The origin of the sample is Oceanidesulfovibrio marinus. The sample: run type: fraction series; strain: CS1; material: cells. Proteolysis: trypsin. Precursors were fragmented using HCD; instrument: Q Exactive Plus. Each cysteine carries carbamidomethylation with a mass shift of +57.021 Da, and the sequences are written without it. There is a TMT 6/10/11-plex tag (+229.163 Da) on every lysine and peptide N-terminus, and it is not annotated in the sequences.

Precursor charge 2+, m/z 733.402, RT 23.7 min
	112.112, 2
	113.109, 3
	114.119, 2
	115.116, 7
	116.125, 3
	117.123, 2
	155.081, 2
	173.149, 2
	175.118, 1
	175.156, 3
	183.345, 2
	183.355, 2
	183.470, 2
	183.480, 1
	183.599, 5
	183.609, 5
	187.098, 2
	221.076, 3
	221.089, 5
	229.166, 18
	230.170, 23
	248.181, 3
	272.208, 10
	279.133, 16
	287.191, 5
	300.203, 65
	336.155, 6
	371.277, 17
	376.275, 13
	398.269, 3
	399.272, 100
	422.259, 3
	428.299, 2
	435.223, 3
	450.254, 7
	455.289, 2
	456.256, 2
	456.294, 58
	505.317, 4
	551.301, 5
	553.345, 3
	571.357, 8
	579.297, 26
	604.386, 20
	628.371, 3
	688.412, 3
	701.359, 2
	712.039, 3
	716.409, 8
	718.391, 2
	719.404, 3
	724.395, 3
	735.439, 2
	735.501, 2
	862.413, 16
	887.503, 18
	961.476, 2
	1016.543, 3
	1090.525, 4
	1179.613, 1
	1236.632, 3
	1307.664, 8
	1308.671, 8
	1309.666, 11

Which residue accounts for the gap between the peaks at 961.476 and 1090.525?
For a gap of 129.049, the match is glutamate (E), with residue mass 129.043.

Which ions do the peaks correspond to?
376.275 is y1 +K, 505.317 is y2 +E, 604.386 is y3 +V, 887.503 is y6 +PAD, 1016.543 is y7 +E, 1179.613 is y8 +Y, 287.191 is b1 +G, 450.254 is b2 +Y, 579.297 is b3 +E, 862.413 is b6 +PAD, 961.476 is b7 +V, 1090.525 is b8 +E, 422.259 is a2, 551.301 is a3, 724.395 is p-H2O^2+, 230.170 is cleaved tag

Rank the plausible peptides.
GYEPADVEK
Conf.: very high, 99%
Runners-up: none in contention

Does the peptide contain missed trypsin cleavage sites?
There are none.

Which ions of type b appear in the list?
b1, b2, b3, b6, b7 and b8.